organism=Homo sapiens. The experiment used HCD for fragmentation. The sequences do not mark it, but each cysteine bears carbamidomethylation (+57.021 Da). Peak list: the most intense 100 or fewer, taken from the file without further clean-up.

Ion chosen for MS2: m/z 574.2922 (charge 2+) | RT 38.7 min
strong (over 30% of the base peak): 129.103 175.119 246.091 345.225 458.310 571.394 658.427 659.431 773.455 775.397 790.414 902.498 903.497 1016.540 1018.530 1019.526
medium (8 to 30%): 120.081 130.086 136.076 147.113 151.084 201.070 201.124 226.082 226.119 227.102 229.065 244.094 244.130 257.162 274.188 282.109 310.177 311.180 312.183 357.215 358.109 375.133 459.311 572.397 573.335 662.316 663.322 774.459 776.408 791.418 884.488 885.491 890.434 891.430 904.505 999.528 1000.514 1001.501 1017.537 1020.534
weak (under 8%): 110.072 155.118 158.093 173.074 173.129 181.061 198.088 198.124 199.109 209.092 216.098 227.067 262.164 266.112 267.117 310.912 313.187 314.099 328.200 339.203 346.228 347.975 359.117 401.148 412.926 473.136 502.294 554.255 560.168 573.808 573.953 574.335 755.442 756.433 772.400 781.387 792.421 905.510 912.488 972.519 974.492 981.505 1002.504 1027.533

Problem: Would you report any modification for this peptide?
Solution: No reportable modification.

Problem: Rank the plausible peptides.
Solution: MNEDSILAVR (0.99)

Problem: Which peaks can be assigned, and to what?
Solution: y1-NH3 at 158.093, int(SI-CO) at 173.129, y1 at 175.119, int(SI) at 201.124, int(NE-CO) at 216.098, int(NE-H2O) at 226.082, b2-NH3 at 229.065, int(NE) at 244.094, b2 at 246.091, y2-NH3 at 257.162, y2 at 274.188, y3-NH3 at 328.200, y3 at 345.225, y3 M+1 at 346.228, b3-NH3 at 358.109, b3 at 375.133, y4 at 458.310, y4 M+1 at 459.311, b4-NH3 at 473.136, b5-NH3 at 560.168, y5 at 571.394, y5 M+1 at 572.397, y6 at 658.427, y6 M+1 at 659.431, y7-H2O at 755.442, y7-NH3 at 756.433, y7 at 773.455, y7 M+1 at 774.459, y8-H2O at 884.488, y8-H2O M+1 at 885.491, y8 at 902.498, y8 M+1 at 903.497, y8 M+2 at 904.505, y8 M+3 at 905.510, y9 at 1016.540, y9 M+1 at 1017.537